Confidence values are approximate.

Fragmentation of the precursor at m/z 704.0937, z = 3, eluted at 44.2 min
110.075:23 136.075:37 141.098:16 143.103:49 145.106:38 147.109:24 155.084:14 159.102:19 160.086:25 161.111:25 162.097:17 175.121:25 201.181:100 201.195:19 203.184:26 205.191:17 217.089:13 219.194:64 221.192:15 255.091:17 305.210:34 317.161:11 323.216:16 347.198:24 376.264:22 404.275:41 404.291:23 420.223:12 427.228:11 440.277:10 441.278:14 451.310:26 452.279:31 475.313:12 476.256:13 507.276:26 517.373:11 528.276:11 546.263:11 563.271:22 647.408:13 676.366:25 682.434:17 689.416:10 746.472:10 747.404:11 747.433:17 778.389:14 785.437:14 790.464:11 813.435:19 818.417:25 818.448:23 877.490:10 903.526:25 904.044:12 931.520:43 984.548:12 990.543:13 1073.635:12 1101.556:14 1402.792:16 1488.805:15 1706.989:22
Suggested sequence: (itraq8)-VLTEK(itraq8)LAAISEATR
How sure: 99%
PTMs: an iTRAQ 8-plex tag on the N-terminus and an iTRAQ 8-plex tag on K5; Precursor error: -1.2 ppm; Share of listed intensity explained: 21%; Backbone bonds with an ion: 9 of 13; Source protein: Plectin (Plec, Q9QXS1); Protein's organism: Mus musculus
Annotated peaks:
- 931.520: y_9
- 404.275: b_1
- 175.121: y_1
- 676.366: y_6
- 347.198: y_3
- 818.448: y_8
- 1706.989: y_13
- 563.271: y_5
- 682.434: b_7 2+
- 546.263: y_5-NH3
- 517.373: b_2
- 747.404: y_7
- 746.472: EK(itraq8)LA internal

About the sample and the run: organism=Mus musculus. Recorded for this sample: material: cultured fibroblast cells; time: 24 h treatment; medium: DMEM with 10% fetal bovine serum; mixed in run: normal NIH-3T3 and Ras-transformed NIH-3T3 cells treated with vehicle (DMSO), geldanamycin, PU-H71 or pochoxime A. Cleaved with trypsin. MS instrument: TripleTOF 5600.